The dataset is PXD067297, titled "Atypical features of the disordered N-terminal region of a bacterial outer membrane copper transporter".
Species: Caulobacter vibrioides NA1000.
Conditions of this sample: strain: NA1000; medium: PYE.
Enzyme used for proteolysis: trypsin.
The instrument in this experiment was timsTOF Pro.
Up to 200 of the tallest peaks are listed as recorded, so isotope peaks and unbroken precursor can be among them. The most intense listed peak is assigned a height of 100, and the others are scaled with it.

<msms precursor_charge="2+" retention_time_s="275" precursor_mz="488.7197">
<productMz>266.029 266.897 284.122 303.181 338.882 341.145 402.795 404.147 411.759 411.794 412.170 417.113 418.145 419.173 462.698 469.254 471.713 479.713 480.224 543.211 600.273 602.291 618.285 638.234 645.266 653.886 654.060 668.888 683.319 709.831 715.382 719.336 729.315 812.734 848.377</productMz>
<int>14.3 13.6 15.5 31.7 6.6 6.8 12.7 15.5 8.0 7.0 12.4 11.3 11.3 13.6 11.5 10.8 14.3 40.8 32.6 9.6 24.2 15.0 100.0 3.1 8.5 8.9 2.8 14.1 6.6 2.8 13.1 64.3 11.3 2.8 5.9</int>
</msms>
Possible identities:
- QETEADQR (prob. 99%)
Elemental formula: C37H61N13O18 | Mass error: -0.9 ppm | Explained intensity: 47% | Cleavages seen: 4 of 7 | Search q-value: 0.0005 | From protein: HerA helicase-related ATPase (CCNA_00088, A0A0H3C2P9) | Location: 440-447 | Organism: Caulobacter vibrioides | Order taken from the database: E4-D6, Q7-R8
Explained peaks: 303.181 (y2); 341.145 (b3-H2O); 479.713 (p-H2O++); 600.273 (y5-H2O); 618.285 (y5); 719.336 (y6); 848.377 (y7)